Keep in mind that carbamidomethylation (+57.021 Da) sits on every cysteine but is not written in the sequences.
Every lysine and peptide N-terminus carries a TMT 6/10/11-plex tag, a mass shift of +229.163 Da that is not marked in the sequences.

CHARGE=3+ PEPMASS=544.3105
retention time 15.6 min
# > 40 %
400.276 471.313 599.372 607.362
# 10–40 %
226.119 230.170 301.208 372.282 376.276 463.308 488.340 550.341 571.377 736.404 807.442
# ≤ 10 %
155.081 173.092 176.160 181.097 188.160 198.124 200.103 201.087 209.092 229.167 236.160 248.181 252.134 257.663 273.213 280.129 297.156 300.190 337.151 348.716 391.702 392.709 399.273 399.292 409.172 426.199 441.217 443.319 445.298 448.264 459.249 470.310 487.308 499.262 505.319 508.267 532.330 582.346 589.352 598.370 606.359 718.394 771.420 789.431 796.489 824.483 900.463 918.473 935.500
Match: AVAQPQAEGSSK - 99%
Molecular formula: C64[13C]8H121N17[15N]2O23
Mass error: +0.3 ppm
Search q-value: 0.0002
Protein: Protein piccolo (Pclo, Q9JKS6)
Observed mass: 1629.910 Da
Residues whose order the peaks leave open: none
Annotated peaks:
  173.092 internal AE-CO
  198.124 internal QP-CO
  200.103 internal AQ
  201.087 internal AE
  226.119 internal QP
  230.170 intact tag
  273.213 a1
  297.156 internal AQP
  301.208 b1
  372.282 a2
  376.276 y1
  400.276 b2
  426.199 internal PQAE
  443.319 a3
  445.298 y2-H2O
  459.249 y7-H2O²⁺
  463.308 y2
  471.313 b3
  508.267 y8-NH3²⁺
  532.330 y3-H2O
  550.341 y3
  571.377 a4
  582.346 b4-NH3
  589.352 y4-H2O
  599.372 b4
  607.362 y4
  718.394 y5-H2O
  736.404 y5
  789.431 y6-H2O
  796.489 a6
  807.442 y6
  824.483 b6
  918.473 y7-NH3
  935.500 y7

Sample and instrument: Organism: Rattus norvegicus. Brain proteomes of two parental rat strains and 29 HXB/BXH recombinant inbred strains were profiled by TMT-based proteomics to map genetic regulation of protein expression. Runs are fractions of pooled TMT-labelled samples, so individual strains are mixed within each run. The digesting enzyme was trypsin. The peptide ions were fragmented by HCD; the mass spectrometer was Orbitrap Fusion.